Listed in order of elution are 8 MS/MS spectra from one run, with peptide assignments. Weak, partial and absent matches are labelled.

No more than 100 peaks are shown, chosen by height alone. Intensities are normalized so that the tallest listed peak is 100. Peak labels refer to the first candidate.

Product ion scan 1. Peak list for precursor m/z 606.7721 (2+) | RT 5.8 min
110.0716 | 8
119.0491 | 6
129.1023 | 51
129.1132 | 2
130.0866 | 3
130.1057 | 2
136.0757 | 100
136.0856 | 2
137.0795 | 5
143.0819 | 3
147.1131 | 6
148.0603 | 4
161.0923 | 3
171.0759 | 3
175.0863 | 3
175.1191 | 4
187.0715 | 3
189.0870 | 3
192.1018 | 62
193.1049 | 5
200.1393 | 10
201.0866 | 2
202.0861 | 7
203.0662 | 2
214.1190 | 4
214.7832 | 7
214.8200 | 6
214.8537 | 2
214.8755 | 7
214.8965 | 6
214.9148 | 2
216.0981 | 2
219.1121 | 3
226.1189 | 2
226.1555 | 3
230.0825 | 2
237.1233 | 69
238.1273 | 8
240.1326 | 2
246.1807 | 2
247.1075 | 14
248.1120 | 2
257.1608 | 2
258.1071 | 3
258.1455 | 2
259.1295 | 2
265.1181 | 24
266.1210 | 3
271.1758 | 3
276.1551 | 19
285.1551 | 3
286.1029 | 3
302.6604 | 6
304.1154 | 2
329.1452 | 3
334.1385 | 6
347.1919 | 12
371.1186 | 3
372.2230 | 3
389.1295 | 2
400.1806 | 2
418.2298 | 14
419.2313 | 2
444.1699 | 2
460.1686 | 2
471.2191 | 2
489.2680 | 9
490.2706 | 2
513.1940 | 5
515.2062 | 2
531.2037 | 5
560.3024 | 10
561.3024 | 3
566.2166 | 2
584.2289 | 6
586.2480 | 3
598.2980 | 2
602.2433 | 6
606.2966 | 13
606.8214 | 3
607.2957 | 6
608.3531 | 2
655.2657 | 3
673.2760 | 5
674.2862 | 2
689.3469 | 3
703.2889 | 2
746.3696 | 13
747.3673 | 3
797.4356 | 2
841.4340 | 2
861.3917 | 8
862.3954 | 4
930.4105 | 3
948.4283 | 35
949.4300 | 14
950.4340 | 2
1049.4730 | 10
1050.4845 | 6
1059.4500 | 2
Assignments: 148.0603 y1; 276.1551 y2; 347.1919 y3; 418.2298 y4; 489.2680 y5; 560.3024 y6; 689.3469 y7; 746.3696 y8; 861.3917 y9; 948.4283 y10; 1049.4730 y11; 265.1181 b2; 258.1455 y2-H2O; 259.1295 y2-NH3; 930.4105 y10-H2O; 247.1075 b2-H2O; 334.1385 b3-H2O; 237.1233 a2; 143.0819 AA internal; 161.0923 TS-CO internal; 171.0759 TS-H2O internal; 187.0715 GE internal; 189.0870 TS internal; 200.1393 AK internal; 201.0866 EA internal; 203.0662 SD internal; 214.1190 AAA internal; 258.1071 GEA internal; 271.1758 AAK internal; 285.1551 AAAA internal; 286.1029 TSD-H2O internal; 304.1154 TSD internal; 329.1452 GEAA internal; 389.1295 SDGE internal; 136.0757 immonium Y; 137.0795 immonium Y M+1; 238.1273 a2 M+1; 248.1120 b2-H2O M+1; 266.1210 b2 M+1; 419.2313 y4 M+1; 490.2706 y5 M+1; 561.3024 y6 M+1; 747.3673 y8 M+1; 862.3954 y9 M+1; 949.4300 y10 M+1; 950.4340 y10 M+2; 1050.4845 y11 M+1
Possible peptides: {"YTSDGEAAAAKE": "very high"}
Modified residues: none; Error: -0.8 ppm; Matched intensity: 61%; Species: Brachypodium distachyon

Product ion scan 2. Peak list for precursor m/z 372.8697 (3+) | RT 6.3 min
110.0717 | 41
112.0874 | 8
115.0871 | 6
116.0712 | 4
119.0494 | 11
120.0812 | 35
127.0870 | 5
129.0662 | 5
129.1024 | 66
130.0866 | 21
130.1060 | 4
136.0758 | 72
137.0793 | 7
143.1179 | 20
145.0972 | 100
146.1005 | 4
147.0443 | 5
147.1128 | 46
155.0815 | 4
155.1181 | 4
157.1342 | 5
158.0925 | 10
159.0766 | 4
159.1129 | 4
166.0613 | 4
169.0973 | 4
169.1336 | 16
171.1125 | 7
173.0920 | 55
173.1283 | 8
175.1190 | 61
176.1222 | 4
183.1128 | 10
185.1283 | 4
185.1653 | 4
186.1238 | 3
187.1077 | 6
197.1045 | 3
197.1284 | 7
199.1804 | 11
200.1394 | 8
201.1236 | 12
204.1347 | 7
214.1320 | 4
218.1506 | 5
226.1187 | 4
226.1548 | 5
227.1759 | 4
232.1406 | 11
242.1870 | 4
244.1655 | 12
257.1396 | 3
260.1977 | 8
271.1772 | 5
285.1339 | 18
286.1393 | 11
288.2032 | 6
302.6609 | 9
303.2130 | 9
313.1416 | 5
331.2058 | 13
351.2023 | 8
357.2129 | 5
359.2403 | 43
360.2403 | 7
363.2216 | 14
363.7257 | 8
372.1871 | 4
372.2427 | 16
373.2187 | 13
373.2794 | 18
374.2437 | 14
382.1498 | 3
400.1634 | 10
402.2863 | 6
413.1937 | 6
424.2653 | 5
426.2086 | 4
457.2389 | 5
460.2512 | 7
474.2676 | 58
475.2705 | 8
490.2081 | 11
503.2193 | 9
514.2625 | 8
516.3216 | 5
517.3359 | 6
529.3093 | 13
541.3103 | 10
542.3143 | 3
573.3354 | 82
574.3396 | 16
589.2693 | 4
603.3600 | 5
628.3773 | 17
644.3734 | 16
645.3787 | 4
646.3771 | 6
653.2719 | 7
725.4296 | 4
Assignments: 175.1190 y1; 303.2130 y2; 402.2863 y3; 516.3216 y4; 603.3600 y5; 285.1339 b2; 400.1634 b3; 158.0925 y1-NH3; 382.1498 b3-H2O; 257.1396 a2; 110.0717 immonium H; 112.0874 immonium R-NH3; 120.0812 immonium F; 176.1222 y1 M+1
Possible peptides: {"HFDLSNVKR via the M+1 peak": "moderate"}

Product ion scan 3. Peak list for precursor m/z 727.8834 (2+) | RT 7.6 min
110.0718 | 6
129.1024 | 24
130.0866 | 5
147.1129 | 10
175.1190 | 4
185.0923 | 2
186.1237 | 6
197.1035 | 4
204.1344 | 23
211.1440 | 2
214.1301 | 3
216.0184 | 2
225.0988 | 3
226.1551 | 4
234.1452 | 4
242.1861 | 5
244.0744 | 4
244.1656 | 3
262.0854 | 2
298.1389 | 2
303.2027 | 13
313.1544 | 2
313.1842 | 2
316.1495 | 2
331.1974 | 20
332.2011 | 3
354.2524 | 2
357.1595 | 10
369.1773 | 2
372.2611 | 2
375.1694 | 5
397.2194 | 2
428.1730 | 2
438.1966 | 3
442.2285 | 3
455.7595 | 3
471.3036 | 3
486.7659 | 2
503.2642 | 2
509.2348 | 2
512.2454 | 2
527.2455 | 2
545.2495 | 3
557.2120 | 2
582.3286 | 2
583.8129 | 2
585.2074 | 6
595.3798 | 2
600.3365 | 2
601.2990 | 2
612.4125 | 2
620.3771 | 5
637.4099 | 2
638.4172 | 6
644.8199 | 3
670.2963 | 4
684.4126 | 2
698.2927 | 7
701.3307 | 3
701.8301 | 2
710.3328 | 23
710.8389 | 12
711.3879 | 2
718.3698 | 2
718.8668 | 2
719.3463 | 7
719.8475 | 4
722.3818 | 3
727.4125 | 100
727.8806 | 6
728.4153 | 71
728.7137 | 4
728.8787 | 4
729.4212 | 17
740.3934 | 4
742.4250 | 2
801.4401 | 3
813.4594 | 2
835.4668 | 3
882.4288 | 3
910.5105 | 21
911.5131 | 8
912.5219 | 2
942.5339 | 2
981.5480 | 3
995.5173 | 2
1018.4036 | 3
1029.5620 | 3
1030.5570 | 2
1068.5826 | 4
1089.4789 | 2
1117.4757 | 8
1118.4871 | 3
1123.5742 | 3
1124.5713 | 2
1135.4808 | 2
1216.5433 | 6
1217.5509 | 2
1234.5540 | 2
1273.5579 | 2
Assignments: 175.1190 y1; 471.3036 y4; 742.4250 y7; 813.4594 y8; 910.5105 y9; 455.7595 y9 2+; 981.5480 y10; 1068.5826 y11; 316.1495 b3; 298.1389 b3-H2O; 369.1773 b4-H2O; 527.2455 b6-H2O; 727.8806 prec 2+; 911.5131 y9 M+1; 912.5219 y9 M+2
Possible peptides: {"VDTASAPAAAEPAKR": "very high"}
Modified residues: none; Error: -0.2 ppm; Matched intensity: 11%; Species: Brachypodium distachyon

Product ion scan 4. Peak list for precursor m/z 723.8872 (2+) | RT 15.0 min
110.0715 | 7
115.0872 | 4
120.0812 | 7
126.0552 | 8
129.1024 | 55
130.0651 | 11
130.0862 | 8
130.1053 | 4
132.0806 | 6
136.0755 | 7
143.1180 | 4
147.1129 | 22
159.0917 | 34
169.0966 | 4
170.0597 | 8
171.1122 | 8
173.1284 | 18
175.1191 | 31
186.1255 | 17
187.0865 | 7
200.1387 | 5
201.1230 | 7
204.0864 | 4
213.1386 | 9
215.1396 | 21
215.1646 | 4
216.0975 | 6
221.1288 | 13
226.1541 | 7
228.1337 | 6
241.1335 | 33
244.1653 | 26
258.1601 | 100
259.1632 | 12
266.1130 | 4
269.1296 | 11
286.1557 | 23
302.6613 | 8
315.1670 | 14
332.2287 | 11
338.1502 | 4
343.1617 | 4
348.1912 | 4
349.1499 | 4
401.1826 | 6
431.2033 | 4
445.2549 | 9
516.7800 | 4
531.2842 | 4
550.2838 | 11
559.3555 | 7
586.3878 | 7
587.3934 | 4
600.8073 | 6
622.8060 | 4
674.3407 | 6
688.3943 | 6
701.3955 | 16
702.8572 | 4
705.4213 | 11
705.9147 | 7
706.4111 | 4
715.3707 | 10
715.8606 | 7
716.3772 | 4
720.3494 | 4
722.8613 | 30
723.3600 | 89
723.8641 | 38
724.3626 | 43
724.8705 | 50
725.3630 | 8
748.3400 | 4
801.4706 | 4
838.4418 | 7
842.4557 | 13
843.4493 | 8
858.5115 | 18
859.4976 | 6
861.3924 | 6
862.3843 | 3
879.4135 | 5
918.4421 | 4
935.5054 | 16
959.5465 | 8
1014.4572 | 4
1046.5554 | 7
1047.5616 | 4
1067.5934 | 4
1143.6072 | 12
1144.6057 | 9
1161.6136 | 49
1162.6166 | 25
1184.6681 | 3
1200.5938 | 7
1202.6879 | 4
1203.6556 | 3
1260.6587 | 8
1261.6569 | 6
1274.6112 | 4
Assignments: 147.1129 y1; 332.2287 y3; 559.3555 y5; 688.3943 y6; 801.4706 y7; 858.5115 y8; 959.5465 y9; 1161.6136 y11; 1260.6587 y12; 286.1557 b2; 401.1826 b3; 129.1024 y1-H2O; 130.0862 y1-NH3; 1143.6072 y11-H2O; 258.1601 a2; 715.3707 prec-NH3 2+; 159.0917 immonium W; 130.1053 y1-H2O M+1; 259.1632 a2 M+1; 1144.6057 y11-H2O M+1; 1162.6166 y11 M+1; 1261.6569 y12 M+1
Possible peptides: {"WVS(fo)STGIENIGKK": "high", "WVSS(fo)TGIENIGKK": "very low"}
The peaks do not settle the modification site.
Modified residues: formylation on S3; Error: +5.8 ppm; Matched intensity: 35%; Species: Brachypodium distachyon

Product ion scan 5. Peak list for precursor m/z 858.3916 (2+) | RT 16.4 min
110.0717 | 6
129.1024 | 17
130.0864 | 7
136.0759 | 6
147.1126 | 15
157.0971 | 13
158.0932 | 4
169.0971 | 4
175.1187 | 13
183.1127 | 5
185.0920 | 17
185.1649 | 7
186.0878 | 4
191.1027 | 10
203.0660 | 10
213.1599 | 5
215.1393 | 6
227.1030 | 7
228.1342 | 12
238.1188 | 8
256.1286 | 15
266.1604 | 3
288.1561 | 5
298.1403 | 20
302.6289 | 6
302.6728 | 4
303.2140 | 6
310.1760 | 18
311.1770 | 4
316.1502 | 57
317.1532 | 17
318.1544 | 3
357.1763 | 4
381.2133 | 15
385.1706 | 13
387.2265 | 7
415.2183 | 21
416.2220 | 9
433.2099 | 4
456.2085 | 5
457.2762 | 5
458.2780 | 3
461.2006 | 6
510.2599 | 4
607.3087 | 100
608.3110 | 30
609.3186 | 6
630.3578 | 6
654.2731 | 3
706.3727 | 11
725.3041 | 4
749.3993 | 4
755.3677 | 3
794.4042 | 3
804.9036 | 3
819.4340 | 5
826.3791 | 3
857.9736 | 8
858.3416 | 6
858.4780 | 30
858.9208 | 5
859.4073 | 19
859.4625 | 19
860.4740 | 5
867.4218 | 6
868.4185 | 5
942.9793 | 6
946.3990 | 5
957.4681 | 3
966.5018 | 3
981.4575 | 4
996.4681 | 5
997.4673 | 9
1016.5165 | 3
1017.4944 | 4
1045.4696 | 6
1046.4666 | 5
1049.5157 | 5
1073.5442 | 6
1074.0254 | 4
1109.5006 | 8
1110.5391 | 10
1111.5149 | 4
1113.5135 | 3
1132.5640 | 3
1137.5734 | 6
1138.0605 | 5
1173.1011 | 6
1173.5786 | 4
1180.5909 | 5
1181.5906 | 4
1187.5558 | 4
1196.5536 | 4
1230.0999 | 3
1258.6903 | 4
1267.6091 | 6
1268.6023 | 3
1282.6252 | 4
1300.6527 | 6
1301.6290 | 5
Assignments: 147.1126 y1; 310.1760 y2; 381.2133 y3; 510.2599 y4; 607.3087 y5; 706.3727 y6; 966.5018 y8; 185.0920 b2; 256.1286 b3; 385.1706 b4; 456.2085 b5; 129.1024 y1-H2O; 130.0864 y1-NH3; 1111.5149 y9-H2O; 1267.6091 y11-CH4SO; 238.1188 b3-H2O; 946.3990 b9-CH4SO; 1045.4696 b10-CH4SO; 157.0971 a2; 228.1342 a3; 357.1763 a4; 298.1403 PAE internal; 461.2006 PEAY internal; 136.0759 immonium Y; 311.1770 y2 M+1; 608.3110 y5 M+1; 609.3186 y5 M+2; 1046.4666 b10-CH4SO M+1; 1268.6023 y11-CH4SO M+1
Possible peptides: {"SPAEAMM(diox)M(ox)LVPEAYK": "low", "SPAEAM(diox)MM(ox)LVPEAYK": "very low"}
The peaks do not settle the modification site.
Species: Brachypodium distachyon

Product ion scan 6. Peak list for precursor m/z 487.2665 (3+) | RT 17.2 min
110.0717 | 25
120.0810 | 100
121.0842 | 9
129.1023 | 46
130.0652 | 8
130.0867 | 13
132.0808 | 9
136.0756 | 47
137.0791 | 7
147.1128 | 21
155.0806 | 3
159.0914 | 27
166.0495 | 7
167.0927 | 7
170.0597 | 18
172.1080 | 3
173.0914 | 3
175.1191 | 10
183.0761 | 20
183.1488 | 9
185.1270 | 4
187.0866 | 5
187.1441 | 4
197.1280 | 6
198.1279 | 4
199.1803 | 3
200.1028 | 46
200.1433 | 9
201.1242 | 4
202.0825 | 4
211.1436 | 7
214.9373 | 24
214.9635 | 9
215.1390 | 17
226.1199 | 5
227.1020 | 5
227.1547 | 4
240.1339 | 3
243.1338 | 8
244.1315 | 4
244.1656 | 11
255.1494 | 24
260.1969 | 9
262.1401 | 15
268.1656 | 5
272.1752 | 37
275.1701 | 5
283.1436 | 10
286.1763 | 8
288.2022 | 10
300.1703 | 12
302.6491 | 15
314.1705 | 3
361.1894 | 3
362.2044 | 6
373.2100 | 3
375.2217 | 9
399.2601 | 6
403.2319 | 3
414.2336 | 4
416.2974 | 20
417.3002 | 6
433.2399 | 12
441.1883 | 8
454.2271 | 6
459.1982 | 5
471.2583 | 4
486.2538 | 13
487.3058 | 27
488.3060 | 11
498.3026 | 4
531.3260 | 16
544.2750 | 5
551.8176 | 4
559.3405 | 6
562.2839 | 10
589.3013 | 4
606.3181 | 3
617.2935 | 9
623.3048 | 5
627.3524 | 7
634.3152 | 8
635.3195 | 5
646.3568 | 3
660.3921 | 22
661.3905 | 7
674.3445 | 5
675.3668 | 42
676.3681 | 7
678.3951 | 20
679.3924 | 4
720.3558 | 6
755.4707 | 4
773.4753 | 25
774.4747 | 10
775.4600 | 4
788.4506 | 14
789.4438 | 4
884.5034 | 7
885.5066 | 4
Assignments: 147.1128 y1; 262.1401 y2; 623.3048 y5; 720.3558 y6; 551.8176 y9 2+; 243.1338 b2; 627.3524 b5; 129.1023 y1-H2O; 130.0867 y1-NH3; 244.1315 y2-H2O; 362.2044 b6-NH3 2+; 215.1390 a2; 136.0756 immonium Y; 137.0791 immonium Y M+1
Possible peptides: {"LEDLRIPPTYS(fo)K": "low"}

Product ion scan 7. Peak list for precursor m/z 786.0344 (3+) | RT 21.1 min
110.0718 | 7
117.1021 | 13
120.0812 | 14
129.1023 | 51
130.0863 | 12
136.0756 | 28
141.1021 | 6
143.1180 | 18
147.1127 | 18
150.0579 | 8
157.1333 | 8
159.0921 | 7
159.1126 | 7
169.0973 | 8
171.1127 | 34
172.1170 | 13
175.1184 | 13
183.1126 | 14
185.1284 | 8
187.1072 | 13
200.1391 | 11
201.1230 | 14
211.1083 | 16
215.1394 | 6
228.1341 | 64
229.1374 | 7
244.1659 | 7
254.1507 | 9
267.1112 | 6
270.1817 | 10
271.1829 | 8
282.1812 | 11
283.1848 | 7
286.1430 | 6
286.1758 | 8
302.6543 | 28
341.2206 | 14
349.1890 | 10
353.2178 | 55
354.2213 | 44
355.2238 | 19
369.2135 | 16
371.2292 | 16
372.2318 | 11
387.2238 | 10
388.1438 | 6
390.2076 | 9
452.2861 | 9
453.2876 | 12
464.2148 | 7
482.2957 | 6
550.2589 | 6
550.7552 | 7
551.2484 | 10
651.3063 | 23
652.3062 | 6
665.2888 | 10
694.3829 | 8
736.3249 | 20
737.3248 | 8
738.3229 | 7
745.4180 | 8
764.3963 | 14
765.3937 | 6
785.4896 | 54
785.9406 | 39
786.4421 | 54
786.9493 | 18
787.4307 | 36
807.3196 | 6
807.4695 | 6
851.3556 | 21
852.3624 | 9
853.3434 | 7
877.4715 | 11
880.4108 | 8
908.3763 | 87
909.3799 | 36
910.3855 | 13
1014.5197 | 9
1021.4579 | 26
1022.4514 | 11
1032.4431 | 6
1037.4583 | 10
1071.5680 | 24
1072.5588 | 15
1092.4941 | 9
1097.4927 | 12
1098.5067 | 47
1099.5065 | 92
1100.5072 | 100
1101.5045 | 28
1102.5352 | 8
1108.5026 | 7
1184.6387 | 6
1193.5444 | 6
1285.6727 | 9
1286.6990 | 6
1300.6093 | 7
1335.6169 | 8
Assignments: 147.1127 y1; 349.1890 y3; 464.2148 y4; 551.2484 y5; 665.2888 y6; 736.3249 y7; 851.3556 y8; 908.3763 y9; 1021.4579 y10; 1092.4941 y11; 228.1341 b2; 341.2206 b3; 1193.5444 b10; 1335.6169 b12; 129.1023 y1-H2O; 130.0863 y1-NH3; 211.1083 b2-NH3; 200.1391 a2; 388.1438 DANS internal; 136.0756 immonium Y; 229.1374 b2 M+1; 737.3248 y7 M+1; 738.3229 y7 M+2; 852.3624 y8 M+1; 909.3799 y9 M+1; 910.3855 y9 M+2
Possible peptides: {"VQLADKYMS(fo)EAALGDANSDAMK": "low", "VQLADK(fo)YMSEAALGDANSDAMK": "very low"}
The peaks do not settle the modification site.

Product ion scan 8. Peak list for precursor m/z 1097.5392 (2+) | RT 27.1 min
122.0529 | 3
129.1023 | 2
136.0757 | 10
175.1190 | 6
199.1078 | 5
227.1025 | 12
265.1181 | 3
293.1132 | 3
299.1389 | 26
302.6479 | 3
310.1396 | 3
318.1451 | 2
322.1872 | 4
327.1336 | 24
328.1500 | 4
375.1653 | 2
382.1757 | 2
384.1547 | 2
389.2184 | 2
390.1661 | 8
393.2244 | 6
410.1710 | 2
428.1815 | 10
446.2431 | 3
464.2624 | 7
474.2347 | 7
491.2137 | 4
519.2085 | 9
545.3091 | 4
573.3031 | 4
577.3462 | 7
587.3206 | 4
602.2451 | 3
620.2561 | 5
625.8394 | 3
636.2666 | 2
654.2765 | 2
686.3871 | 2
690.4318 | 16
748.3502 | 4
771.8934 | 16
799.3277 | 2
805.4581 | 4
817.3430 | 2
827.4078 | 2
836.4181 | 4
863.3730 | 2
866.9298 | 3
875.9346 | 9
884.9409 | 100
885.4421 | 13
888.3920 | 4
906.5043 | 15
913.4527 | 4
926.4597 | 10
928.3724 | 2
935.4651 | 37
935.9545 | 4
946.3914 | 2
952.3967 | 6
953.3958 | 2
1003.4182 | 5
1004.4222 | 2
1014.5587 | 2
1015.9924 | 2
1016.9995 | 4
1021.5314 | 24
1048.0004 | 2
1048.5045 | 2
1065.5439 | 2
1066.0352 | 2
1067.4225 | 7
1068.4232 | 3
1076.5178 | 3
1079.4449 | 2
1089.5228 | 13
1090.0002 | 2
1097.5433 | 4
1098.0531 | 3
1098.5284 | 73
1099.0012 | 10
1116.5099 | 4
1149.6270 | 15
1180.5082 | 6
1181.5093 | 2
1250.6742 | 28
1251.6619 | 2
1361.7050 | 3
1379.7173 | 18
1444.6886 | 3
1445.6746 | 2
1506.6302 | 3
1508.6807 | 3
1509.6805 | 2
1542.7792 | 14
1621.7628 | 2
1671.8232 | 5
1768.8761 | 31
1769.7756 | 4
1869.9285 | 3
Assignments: 175.1190 y1; 952.3967 y9; 1067.4225 y10; 1180.5082 y11; 1508.6807 y14; 1621.7628 y15; 1048.0004 y20 2+; 474.2347 b5; 573.3031 b6; 686.3871 b7; 1014.5587 b10; 1116.5099 y11-CH4SO; 1444.6886 y14-CH4SO; 446.2431 a5; 545.3091 a6; 136.0757 immonium Y; 953.3958 y9 M+1; 1048.5045 y20 2+ M+1; 1068.4232 y10 M+1; 1181.5093 y11 M+1; 1509.6805 y14 M+1
Possible peptides: {"VPGYGVITNIIN(deam)GGLEC(cam)GM(ox)GR": "high"}
Modified residues: deamidation on N12, carbamidomethylation on C17 and oxidation on M19; Error: +3.7 ppm; Matched intensity: 10%; Species: Brachypodium distachyon

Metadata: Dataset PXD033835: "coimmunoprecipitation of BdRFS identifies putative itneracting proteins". The sample is from Brachypodium distachyon. Sample details: material: leaf; health: healthy; extract: co-immunoprecipitation eluate, in-gel trypsin digest. Digested with trypsin. Fragmentation: HCD; instrument: Q Exactive HF.